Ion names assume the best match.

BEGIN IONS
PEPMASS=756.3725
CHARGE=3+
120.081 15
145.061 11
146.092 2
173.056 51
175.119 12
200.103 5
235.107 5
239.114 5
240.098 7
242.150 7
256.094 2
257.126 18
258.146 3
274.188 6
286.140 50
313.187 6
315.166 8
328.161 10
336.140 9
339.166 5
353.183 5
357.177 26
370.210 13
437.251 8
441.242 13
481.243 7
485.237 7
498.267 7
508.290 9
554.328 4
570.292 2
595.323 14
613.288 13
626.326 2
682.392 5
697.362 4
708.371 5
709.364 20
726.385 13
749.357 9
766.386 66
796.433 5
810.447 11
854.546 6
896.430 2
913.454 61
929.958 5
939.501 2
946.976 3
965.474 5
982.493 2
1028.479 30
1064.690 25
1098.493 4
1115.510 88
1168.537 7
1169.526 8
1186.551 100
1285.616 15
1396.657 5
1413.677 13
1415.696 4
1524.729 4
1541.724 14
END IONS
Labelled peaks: Imm-F at 120.081 | a1 at 145.061 | b1 at 173.056 | y1 at 175.119 | internal AQ at 200.103 | internal AY at 235.107 | internal QI at 242.150 | internal QQ at 257.126 | a2 at 258.146 | y2 at 274.188 | b2 at 286.140 | internal LAQ at 313.187 | internal AQQ at 328.161 | b3-H2O at 339.166 | b3 at 357.177 | internal QQI at 370.210 | y3 at 437.251 | b4 at 485.237 | internal QQIQ at 498.267 | y4 at 508.290 | y5 at 595.323 | b6-H2O at 708.371 | y6 at 709.364 | b6 at 726.385 | y7-NH3 at 749.357 | y7 at 766.386 | y8-NH3 at 896.430 | y8 at 913.454 | y17-H2O(2+) at 946.976 | b8-NH3 at 965.474 | b8 at 982.493 | y9 at 1028.479 | y10-NH3 at 1098.493 | y10 at 1115.510 | y11-H2O at 1168.537 | y11-NH3 at 1169.526 | y11 at 1186.551 | y12 at 1285.616 | y13-NH3 at 1396.657 | y13 at 1413.677 | y14 at 1541.724
ID: [Carbamyl]-ELAQQIQQVASDFGNSAYVR - 90%
Mods: carbamylation on the N-terminus | Theoretical neutral mass: 2266.0978 Da | Share of listed intensity explained: 84% | Bond coverage: 18 of 19 | Neutral mass: 2266.096 Da | Order not fixed by the main ion series: Q5-I6

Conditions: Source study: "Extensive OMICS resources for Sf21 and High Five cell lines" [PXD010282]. Species in the dataset: Spodoptera frugiperda and Trichoplusia ni. Experimental condition: strain: High Five; material: cells; extract: tryptic peptides, high pH reversed-phase prefractionated; method: MaxQuant Andromeda peak list, HCD FTMS. Peptides were generated by digestion with trypsin. Multiply charged fragments may be listed at their singly charged m/z, since the data were charge-deconvoluted.